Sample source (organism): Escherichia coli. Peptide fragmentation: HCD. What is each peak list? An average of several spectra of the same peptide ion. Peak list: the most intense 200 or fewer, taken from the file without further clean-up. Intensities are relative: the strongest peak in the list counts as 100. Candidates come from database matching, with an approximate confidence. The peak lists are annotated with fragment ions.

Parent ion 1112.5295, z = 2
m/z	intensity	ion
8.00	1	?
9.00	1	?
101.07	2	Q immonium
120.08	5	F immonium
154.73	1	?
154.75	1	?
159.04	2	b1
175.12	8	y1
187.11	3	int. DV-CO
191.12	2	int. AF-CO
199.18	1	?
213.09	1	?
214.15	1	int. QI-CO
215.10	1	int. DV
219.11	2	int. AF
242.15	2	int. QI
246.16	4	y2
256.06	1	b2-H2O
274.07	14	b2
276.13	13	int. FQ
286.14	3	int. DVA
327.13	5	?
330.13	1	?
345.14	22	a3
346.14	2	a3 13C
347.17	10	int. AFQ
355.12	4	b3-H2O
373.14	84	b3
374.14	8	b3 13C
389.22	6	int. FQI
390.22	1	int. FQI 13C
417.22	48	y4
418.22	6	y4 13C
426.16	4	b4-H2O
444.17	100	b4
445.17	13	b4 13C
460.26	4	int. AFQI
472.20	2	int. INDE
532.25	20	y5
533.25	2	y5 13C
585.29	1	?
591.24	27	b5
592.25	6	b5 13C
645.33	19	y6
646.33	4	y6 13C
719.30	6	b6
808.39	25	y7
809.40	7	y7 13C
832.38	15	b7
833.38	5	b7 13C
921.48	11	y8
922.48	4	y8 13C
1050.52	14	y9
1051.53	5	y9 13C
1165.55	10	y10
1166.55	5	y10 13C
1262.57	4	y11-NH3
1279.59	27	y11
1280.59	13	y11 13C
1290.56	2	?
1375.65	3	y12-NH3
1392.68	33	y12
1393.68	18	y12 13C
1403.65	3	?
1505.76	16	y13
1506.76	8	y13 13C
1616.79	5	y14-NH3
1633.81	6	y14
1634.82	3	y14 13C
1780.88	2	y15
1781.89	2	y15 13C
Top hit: (carb)-DDVAFQIINDELYLDGNAR (near certain, 99%)
Modified residues: carbamylation on the N-terminus
Formula: C96H146N26O35
Monoisotopic mass: 2223.0444 Da
Explained intensity: 98%
Backbone bonds with an ion: 17 of 18
Order taken from the database: G16-N17